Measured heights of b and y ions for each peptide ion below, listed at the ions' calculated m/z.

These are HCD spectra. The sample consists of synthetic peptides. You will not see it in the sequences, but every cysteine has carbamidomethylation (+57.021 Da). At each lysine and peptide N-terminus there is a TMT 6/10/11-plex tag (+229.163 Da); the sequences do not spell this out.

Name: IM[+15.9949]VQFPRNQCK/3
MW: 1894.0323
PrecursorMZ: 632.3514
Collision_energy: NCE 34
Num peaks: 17
332.6861 7 y3^2
343.2543 100 b1
376.2757 64 y1
490.2897 34 b2
516.2845 57 y6^2
536.3064 55 y2
559.3231 21 b7^2
589.3581 25 b3
589.8187 27 y7^2
616.3446 7 b8^2
653.8480 36 y8^2
664.3650 36 y3
703.3822 57 y9^2
717.4167 39 b4
776.8999 38 y10^2
778.4079 38 y4
864.4851 30 b5

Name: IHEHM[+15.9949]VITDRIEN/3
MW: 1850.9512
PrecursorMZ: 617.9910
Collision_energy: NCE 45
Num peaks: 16
133.0608 9 y1
240.6602 12 b2^2
262.1034 2 y2
305.1815 15 b3^2
343.2543 85 b1
373.7110 86 b4^2
447.2287 16 b5^2
480.3132 97 b2
496.7629 4 b6^2
531.2885 21 y4
609.3558 100 b3
646.3155 8 y5
746.4147 13 b4
747.3632 15 y6
860.4472 13 y7
959.5156 10 y8

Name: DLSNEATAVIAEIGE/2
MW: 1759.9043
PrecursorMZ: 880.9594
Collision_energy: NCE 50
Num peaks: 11
148.0604 7 y1
205.0819 10 y2
345.1971 54 b1
458.2812 46 b2
545.3132 44 b3
659.3562 100 b4
788.3987 100 b5
859.4359 42 b6
960.4836 22 b7
1031.5206 13 b8
1130.5891 2 b9

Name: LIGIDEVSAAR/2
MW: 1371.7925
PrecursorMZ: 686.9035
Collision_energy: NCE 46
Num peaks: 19
175.1190 100 y1
246.1561 14 y2
317.1932 13 y3
343.2543 95 b1
404.2252 14 y4
456.3383 35 b2
503.2936 31 y5
513.3598 58 b3
626.4438 21 b4
632.3362 54 y6
741.4708 70 b5
747.3632 6 y7
860.4472 2 y8
870.5134 34 b6
917.4687 12 y9
969.5818 3 b7
1030.5527 9 y10
1056.6139 2 b8
1198.6881 3 b10

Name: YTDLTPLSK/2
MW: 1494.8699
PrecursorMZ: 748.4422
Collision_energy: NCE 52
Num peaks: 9
376.2757 17 y1
393.2336 37 b1
463.3078 23 y2
494.2812 13 b2
576.3918 6 y3
609.3082 100 b3
673.4446 11 y4
722.3922 5 b4
823.4399 2 b5

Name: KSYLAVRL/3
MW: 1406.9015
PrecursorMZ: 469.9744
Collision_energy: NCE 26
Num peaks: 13
132.1019 11 y1
288.2030 1 y2
294.2177 38 b1^2
337.7337 12 b2^2
387.2714 4 y3
419.2654 40 b3^2
458.3085 13 y4
475.8074 39 b4^2
511.3260 100 b5^2
560.8602 48 b6^2
571.3926 13 y5
734.4559 4 y6
821.4880 10 y7

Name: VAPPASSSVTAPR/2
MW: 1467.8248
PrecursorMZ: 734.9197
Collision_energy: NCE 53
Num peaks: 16
175.1190 37 y1
272.1717 28 y2
329.2386 100 b1
343.2088 10 y3
359.1981 1 y7^2
400.2757 79 b2
444.2565 6 y4
497.3285 8 b3
543.3250 2 y5
630.3569 2 y6
665.4184 5 b5
717.3890 2 y7
752.4504 1 b6
804.4210 2 y8
875.4581 2 y9
972.5109 2 y10

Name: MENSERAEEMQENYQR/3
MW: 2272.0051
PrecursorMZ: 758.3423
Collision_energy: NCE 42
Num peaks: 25
175.1190 100 y1
303.1775 13 y2
361.2107 31 b1
466.2408 11 y3
488.7396 16 b6^2
490.2533 29 b2
580.2838 35 y4
588.7795 16 b8^2
604.2962 30 b3
653.3008 62 b9^2
691.3282 28 b4
709.3264 16 y5
718.8210 34 b10^2
727.3281 24 y11^2
782.8503 28 b11^2
820.3708 37 b5
837.3849 38 y6
847.3716 28 b12^2
892.3868 12 y14^2
904.3931 28 b13^2
956.9081 7 y15^2
968.4254 27 y7
1097.4680 19 y8
1226.5106 9 y9
1297.5477 17 y10

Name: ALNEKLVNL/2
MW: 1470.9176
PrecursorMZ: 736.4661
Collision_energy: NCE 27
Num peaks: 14
246.1448 3 y2
301.2073 14 b1
414.2914 10 b2
507.8210 11 b5^2
528.3343 4 b3
564.3631 30 b6^2
613.8973 100 b7^2
657.3769 7 b4
670.9188 51 b8^2
815.5552 7 y5
944.5978 2 y6
1058.6407 5 y7
1127.7189 2 b6
1171.7247 5 y8

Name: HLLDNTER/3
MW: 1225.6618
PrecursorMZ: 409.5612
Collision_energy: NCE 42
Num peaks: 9
175.1190 23 y1
184.1182 10 b1^2
304.1616 5 y2
367.2291 100 b1
405.2092 7 y3
480.3132 18 b2
519.2521 15 y4
634.2791 12 y5
747.3632 3 y6

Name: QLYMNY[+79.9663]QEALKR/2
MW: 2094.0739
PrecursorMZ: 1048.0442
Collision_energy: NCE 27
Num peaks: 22
175.1190 90 y1
358.2288 100 b1
471.3128 93 b2
532.3768 30 y2
634.3762 76 b3
645.4609 20 y3
716.4980 62 y4
765.4167 38 b4
812.8914 14 y10^2
845.5406 9 y5
869.4335 27 y11^2
879.4596 21 b5
960.9884 45 b11^2
973.5992 10 y6
1122.4893 8 b6
1216.6289 8 y7
1330.6718 13 y8
1379.5905 18 b8
1450.6276 7 b9
1461.7123 13 y9
1624.7756 13 y10
1737.8596 10 y11

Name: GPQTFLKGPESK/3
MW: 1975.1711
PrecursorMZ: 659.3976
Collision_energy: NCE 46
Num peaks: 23
287.1917 57 b1
376.2757 33 y1
384.2444 6 b2
463.3078 48 y2
512.3030 41 b3
552.3448 7 y6^2
592.3503 7 y3
608.8869 4 y7^2
613.3507 51 b4
615.8842 10 b7^2
644.3949 7 b8^2
682.4211 2 y8^2
689.4031 48 y4
732.9449 3 y9^2
746.4246 100 y5
757.4426 4 b10^2
760.4191 56 b5
796.9742 1 y10^2
845.5006 19 y11^2
873.5032 33 b6
1103.6825 12 y6
1216.7666 4 y7
1363.8350 3 y8

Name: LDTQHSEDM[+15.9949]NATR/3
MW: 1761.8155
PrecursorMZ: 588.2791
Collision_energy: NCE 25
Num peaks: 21
175.1190 9 y1
412.7268 74 b5^2
456.2429 52 b6^2
458.2812 39 b2
461.2467 4 y4
470.1955 4 y8^2
520.7642 22 b7^2
538.7249 39 y9^2
559.3289 13 b3
578.2776 35 b8^2
608.2820 17 y5
653.2780 26 y11^2
687.3875 100 b4
708.8168 9 b10^2
723.3090 22 y6
744.3353 4 b11^2
794.8592 4 b12^2
824.4464 9 b5
852.3516 30 y7
939.3836 61 y8
1076.4425 9 y9